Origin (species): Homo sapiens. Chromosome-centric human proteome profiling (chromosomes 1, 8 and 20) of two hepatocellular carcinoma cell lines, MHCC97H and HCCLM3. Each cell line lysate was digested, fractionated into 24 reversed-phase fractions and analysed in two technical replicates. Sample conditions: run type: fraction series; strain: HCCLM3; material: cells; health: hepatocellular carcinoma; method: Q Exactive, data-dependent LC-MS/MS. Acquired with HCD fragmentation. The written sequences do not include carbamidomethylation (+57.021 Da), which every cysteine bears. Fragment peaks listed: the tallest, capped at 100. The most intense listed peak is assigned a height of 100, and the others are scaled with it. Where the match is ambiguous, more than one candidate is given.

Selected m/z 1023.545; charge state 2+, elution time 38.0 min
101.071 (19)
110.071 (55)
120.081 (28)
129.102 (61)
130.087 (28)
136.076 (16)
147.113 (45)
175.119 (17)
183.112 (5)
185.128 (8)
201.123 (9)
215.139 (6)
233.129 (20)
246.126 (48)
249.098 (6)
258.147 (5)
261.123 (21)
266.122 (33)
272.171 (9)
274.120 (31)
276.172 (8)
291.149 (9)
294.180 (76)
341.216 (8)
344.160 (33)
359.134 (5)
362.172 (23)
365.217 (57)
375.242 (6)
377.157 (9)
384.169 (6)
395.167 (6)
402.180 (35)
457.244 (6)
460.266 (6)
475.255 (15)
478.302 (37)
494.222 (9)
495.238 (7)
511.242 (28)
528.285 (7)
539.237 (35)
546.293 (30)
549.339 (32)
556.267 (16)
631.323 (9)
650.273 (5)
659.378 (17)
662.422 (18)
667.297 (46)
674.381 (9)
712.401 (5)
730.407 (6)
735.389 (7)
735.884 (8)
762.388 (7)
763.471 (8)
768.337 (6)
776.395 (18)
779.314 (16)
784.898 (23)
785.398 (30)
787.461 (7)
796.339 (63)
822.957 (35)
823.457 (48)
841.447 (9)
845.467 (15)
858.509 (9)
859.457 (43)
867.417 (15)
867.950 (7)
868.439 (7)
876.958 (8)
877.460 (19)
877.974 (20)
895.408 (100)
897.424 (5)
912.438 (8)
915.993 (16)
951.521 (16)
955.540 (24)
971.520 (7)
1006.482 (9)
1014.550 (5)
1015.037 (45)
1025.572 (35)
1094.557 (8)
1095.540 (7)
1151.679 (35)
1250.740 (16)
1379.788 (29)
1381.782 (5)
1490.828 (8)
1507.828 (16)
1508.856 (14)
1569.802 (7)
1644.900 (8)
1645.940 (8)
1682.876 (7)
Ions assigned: 147.113: y1, 294.180: y2, 365.217: y3, 478.302: y4, 549.339: y5, 662.422: y6, 763.471: y7, 1151.679: y10, 1250.740: y11, 1379.788: y12, 1644.900: y14, 822.957: y14^2, 274.120: b2, 402.180: b3, 539.237: b4, 667.297: b5, 796.339: b6, 895.408: b7, 784.898: b13^2, 841.447: b14^2, 876.958: b15^2, 129.102: y1-H2O, 130.087: y1-NH3, 276.172: y2-H2O, 1490.828: y13-NH3, 877.974: y15-H2O^2, 384.169: b3-H2O, 650.273: b5-NH3, 779.314: b6-NH3, 1006.482: b8-NH3, 867.950: b15-H2O^2, 868.439: b15-NH3^2, 246.126: a2, 511.242: a4, 867.417: a7, 1015.037: precursor-NH3^2, 185.128: LA internal, 215.139: TL internal, 233.129: PY-CO internal, 261.123: PY internal, 266.122: QH internal, 344.160: PYT-H2O internal, 362.172: PYT internal, 377.157: HQE-H2O internal, 395.167: HQE internal, 475.255: PYTL internal, 546.293: PYTLA internal, 659.378: PYTLAL internal, 101.071: Imm-Q, 110.071: Imm-H, 120.081: Imm-F, 136.076: Imm-Y, 785.398: b13^2 iso1, 823.457: y14^2 iso1
Ranking:
1) CLQHQEVKPYTLALAFK, confident, 99%
Chemical formula: C94H148N24O25S
Calculated mass: 2045.0768 Da
Explained intensity: 75%
Residues whose order the peaks leave open: C1-L2, K8-Y10